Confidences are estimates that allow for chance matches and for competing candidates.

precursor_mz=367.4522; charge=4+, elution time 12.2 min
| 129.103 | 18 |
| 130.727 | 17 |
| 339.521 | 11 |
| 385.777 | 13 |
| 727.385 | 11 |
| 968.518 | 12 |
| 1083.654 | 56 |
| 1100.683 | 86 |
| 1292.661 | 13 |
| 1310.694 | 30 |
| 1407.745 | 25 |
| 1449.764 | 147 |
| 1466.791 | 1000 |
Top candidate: RRGEIQHRMQR - 90%
Mods: none | From protein: DNA replication licensing factor MCM5 (MCM5, P33992) | Protein positions: 717-727 | Species: Homo sapiens
Explained peaks: y5 = 727.385 | y7 = 968.518 | b10 = 1292.661 | y10 = 1310.694 | prec = 1466.791

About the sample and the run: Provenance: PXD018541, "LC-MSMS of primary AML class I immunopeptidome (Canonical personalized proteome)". The sample under study is from Homo sapiens. The study sought tumor-specific antigens for an anti-leukemia vaccine by deep profiling of MHC class I-presented peptides from primary acute myeloid leukemia samples of 19 patients. Immunopeptidomes were searched against personalized canonical proteomes derived from each patient's RNA sequencing. One patient sample was expanded as a xenograft tumor in immunodeficient mice. The workflow contained no protease digestion step. Which instrument? Q Exactive HF.